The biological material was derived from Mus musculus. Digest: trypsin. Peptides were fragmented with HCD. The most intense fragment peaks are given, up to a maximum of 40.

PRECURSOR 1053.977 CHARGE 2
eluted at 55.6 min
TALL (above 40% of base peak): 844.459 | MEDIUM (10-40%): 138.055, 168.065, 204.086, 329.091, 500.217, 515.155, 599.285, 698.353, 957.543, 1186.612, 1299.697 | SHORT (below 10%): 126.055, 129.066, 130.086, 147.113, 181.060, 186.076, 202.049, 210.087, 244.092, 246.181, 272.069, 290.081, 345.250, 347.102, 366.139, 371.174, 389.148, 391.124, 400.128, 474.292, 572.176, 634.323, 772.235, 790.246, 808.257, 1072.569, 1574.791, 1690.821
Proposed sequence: EC[+57.0215]GADGW[+31.9898]INDIPLC[+57.0215]EVVK
Match probability: 90%
Other candidates: -
PTMs: carbamidomethylation on C2, dioxidation on W7 and carbamidomethylation on C14
Chemical formula: C89H139N23O32S2
Matched intensity: 80%
Cleavages seen: 13 of 17
Neutral mass: 2105.939 Da
Fragment assignments: 129.066 = int(GA), 130.086 = y1-NH3, 147.113 = y1, 244.092 = int(GAD), 246.181 = y2, 272.069 = b2-H2O, 290.081 = b2, 329.091 = b3-H2O, 345.250 = y3, 347.102 = b3, 371.174 = int(PLC[+57.0215]), 389.148 = int(C[+57.0215]EV), 391.124 = int(DGW[+31.9898]), 400.128 = b4-H2O, 474.292 = y4, 500.217 = int(PLC[+57.0215]E), 515.155 = b5-H2O, 572.176 = b6-H2O, 599.285 = int(PLC[+57.0215]EV), 634.323 = y5, 698.353 = int(PLC[+57.0215]EVV), 790.246 = b7-H2O, 808.257 = b7, 844.459 = y7, 957.543 = y8, 1072.569 = y9, 1186.612 = y10, 1299.697 = y11, 1574.791 = y13